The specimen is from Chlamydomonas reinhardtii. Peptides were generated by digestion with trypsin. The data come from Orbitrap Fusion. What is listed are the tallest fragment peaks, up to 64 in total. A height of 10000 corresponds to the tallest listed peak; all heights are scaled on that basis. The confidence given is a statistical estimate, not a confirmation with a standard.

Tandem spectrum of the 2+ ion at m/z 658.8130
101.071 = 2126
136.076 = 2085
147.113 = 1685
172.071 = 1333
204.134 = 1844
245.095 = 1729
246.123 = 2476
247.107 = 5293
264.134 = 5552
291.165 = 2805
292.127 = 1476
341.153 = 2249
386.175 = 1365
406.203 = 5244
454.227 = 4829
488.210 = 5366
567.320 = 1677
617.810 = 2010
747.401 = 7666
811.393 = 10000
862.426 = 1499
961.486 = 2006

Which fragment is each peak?
101.071 -> a1, 136.076 -> imm(Y), 147.113 -> y1, 204.134 -> y2, 245.095 -> PM[+15.9949] internal, 264.134 -> a2, 291.165 -> y3, 292.127 -> b2, 406.203 -> y7^2+, 454.227 -> y4, 488.210 -> b4-H2O, 567.320 -> y5, 747.401 -> y7-CH4SO, 811.393 -> y7, 862.426 -> y8-CH4SO

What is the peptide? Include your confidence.
QYVDPM[+15.9949]IYSGK
How sure: almost certain, 99%

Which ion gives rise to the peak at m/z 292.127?
The ion b2 accounts for m/z 292.127: the first 2 residues (QY), charge 1+.